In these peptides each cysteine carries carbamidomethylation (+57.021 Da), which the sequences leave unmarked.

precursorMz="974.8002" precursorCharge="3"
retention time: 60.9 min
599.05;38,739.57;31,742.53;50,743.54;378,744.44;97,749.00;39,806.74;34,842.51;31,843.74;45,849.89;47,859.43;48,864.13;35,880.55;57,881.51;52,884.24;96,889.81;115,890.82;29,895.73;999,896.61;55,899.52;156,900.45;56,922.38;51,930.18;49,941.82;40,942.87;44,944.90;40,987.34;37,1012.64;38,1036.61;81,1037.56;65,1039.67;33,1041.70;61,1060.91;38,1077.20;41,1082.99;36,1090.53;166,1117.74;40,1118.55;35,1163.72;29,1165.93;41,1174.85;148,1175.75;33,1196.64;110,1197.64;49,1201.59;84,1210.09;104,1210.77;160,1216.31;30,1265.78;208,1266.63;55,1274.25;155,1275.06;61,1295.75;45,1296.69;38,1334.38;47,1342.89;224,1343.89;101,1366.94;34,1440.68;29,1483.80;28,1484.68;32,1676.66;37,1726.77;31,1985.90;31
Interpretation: THHQANNFNVFEGMVCHGVPVATISR
Confidence: firm, 99%
Modifications: only the fixed ones
Elemental formula: C126H192N40O37S2
Error: -0.9 ppm
Matched intensity: 70%
Bond coverage: 16 of 25
Source protein: Dihydropyrimidinase (DPYS, A0A8V0YK52)
Residues: 463-488
Organism: Gallus gallus
Order not shown by the fragments: T1-H2, N7-F8, F11-E12, P20-R26
Assignments:
| m/z | ion |
|---|---|
| 599.05 | y11++ |
| 742.53 | y14++ |
| 743.54 | y7 |
| 744.44 | y7 isotope |
| 749.00 | b13++ |
| 842.51 | y8 |
| 864.13 | b15++ |
| 880.55 | y16++ |
| 889.81 | y24-H2O+++ or y24-NH3+++ |
| 895.73 | y24+++ |
| 899.52 | y9 |
| 900.45 | y9 isotope |
| 930.18 | y17++ |
| 987.34 | y18++ |
| 1012.64 | b17++ |
| 1036.61 | y10 |
| 1037.56 | y10 isotope |
| 1090.53 | b19++ |
| 1117.74 | y20++ |
| 1163.72 | b10 |
| 1174.85 | y21++ |
| 1196.64 | y11 |
| 1197.64 | y11 isotope |
| 1210.09 | y22++ |
| 1265.78 | b23-H2O++ or y23-NH3++ |
| 1274.25 | y23++ |
| 1295.75 | y12 |
| 1296.69 | y12 isotope |
| 1342.89 | y24++ |
| 1483.80 | y14 |
| 1484.68 | y14 isotope |
| 1726.77 | b15 |

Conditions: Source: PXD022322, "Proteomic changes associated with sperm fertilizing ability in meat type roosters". Sample organism: Gallus gallus. Experimental condition: material: spermatozoa. Proteins were digested with trypsin. Instrument = LTQ Orbitrap Velos. Fragment masses are of low resolution, good to about 0.5 m/z.